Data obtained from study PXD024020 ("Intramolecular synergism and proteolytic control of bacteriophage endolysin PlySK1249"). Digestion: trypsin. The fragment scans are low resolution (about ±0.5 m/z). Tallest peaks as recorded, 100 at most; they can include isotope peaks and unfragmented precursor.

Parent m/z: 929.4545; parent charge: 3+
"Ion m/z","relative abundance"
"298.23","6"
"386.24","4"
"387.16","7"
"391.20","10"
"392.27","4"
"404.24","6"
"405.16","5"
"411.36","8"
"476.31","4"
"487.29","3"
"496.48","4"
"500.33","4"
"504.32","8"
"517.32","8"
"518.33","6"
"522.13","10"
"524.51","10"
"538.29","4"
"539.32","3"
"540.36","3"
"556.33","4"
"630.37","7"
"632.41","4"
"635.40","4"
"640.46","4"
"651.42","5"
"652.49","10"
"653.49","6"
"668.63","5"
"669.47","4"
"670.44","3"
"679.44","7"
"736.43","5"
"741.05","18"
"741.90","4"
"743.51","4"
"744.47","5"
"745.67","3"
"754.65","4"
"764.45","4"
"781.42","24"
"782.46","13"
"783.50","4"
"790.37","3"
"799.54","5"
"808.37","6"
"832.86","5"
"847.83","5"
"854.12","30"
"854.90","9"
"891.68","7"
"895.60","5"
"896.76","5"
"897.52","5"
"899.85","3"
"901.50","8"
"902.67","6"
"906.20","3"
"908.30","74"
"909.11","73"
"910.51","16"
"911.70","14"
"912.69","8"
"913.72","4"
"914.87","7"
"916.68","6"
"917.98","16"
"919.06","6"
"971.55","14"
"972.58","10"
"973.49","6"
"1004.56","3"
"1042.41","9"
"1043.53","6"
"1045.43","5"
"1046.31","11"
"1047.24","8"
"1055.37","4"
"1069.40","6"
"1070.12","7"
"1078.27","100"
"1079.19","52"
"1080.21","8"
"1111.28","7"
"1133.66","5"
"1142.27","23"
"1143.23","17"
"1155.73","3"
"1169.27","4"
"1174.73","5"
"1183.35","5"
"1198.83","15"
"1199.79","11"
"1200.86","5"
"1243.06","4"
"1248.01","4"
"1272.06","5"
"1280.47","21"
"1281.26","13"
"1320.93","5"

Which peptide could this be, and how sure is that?
VQYLKPDTSTYFTSLAYEKEM(ox)QK (confidence 0.99)

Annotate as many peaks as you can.
679.44 y5
808.37 y6
971.55 y7
1042.41 y8
522.13 y8++
1078.27 y18++
1142.27 y19++
1198.83 y20++
1280.47 y21++
854.12 y21+++
391.20 b3
504.32 b4
632.41 b5
908.30 b16++
972.58 y7 M+1
1043.53 y8 M+1

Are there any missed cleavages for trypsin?
1 missed, following K19.